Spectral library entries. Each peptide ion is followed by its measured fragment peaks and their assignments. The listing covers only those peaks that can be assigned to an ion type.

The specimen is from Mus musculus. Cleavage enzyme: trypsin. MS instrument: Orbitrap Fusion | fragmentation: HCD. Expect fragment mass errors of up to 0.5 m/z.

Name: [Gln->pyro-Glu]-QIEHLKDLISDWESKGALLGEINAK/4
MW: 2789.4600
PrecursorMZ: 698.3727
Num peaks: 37
129.1 18 y1-H2O+
159.0 17 imm W
201.1 9 y2-NH3+
218.2 6 y2+
316.1 6 y6++
332.2 9 y3+
424.3 7 b7++
445.2 12 y4+
480.9 25 b8++
491.3 13 b4+
537.5 15 b9++
574.3 8 y5+
601.0 17 y12++
631.4 57 y6+
632.4 15 y6+ M+1
638.5 17 b11++
694.2 18 precursor-H2O++++
722.5 14 b12-H2O++
732.4 12 b6+
744.4 27 y7+
745.4 14 y7+ M+1
758.6 33 y14++
816.2 25 y15++
847.5 19 b7+
859.7 100 y16++
916.3 21 y17++
960.6 24 b8+
961.5 14 b8+ M+1
967.7 20 b17++
985.5 21 y10+
986.6 11 y10+ M+1
1024.3 23 b18++
1073.6 14 b9+
1113.7 5 y11+
1160.6 5 b10+
1173.8 4 b21++
1200.6 4 y12+
Estimated probability: 99%

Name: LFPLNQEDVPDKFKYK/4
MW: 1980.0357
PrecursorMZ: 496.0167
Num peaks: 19
120.3 92 imm F
129.2 55 y1-H2O+
136.1 58 imm Y
147.2 30 y1+
233.2 90 a2+
261.2 34 b2+
310.2 17 y2+
358.2 19 b3+
463.5 100 y7++
512.9 21 y8++
557.4 26 a5+
574.6 44 y14+++
713.5 18 y5+ or b6+
812.7 18 y13++
925.5 36 y7+
926.5 22 y7+ M+1
1024.6 2 y8+
1139.7 3 y9+
1140.6 2 y9+ M+1
Estimated probability: 99%